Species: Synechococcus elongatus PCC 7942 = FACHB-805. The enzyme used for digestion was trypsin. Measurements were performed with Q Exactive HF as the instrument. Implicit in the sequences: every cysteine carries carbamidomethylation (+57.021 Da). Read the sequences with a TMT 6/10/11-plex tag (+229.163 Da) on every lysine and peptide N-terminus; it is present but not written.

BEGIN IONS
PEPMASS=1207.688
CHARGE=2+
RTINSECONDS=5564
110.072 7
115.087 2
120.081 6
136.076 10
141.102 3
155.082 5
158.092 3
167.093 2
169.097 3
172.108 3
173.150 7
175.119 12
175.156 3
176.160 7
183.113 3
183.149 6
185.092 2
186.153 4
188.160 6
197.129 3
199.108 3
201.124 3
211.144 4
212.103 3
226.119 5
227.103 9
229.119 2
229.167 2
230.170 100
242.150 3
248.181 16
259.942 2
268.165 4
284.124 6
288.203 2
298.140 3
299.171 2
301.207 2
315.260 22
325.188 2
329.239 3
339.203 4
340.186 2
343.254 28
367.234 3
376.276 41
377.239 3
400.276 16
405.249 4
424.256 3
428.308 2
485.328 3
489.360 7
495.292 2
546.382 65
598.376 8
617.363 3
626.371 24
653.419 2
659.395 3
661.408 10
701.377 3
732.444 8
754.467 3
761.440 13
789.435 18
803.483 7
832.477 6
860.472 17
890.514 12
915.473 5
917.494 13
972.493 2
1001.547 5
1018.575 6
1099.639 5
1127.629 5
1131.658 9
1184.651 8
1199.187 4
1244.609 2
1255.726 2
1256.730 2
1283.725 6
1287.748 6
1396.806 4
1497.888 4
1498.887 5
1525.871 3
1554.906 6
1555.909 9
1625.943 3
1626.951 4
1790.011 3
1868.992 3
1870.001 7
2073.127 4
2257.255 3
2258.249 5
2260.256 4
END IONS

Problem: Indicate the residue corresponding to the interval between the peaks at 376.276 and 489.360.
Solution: Delta = 113.084; match: leucine or isoleucine (L/I) (residue mass 113.084).

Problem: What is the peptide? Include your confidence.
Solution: IGPEYAGPLGVLQSAADGLK
Conf.: 99%
Alternative assignments: none in contention

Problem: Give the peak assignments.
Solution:
136.076  imm Y
155.082  int GP
183.149  int PL-CO
199.108  int PE-CO
211.144  int PL
226.119  int AGP
227.103  int PE
230.170  tag ion
242.150  int LQ
268.165  int GPL
284.124  int GPE
315.260  a1
325.188  int GPLG
339.203  int AGPL
343.254  b1
367.234  int PLGV
376.276  y1
400.276  b2
489.360  y2
546.382  y3
598.376  a4
626.371  b4
661.408  y4
732.444  y5
761.440  a5
789.435  b5
803.483  y6
832.477  a6
860.472  b6
890.514  y7
917.494  b7
1001.547  y8-NH3
1018.575  y8
1099.639  a9
1127.629  b9
1131.658  y9
1184.651  b10
1255.726  a11
1256.730  a11 13C
1283.725  b11
1287.748  y11
1396.806  b12
1497.888  y13
1498.887  y13 13C
1554.906  y14
1555.909  y14 13C
1625.943  y15
1626.951  y15 13C
1868.992  b17
1870.001  b17 13C

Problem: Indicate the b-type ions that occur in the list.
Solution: b1, b2, b4, b5, b6, b7, b9, b10, b11, b12 and b17.

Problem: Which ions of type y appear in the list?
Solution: y1, y2, y3, y4, y5, y6, y7, y8, y9, y11, y13, y14 and y15.

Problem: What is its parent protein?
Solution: NAD(P)H-quinone oxidoreductase subunit 1 (ndhA, Q31NJ6), residues 63 to 82.

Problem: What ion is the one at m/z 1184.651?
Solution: The peak at m/z 1184.651 comes from b10, that is, the first 10 residues (IGPEYAGPLG), charge 1+.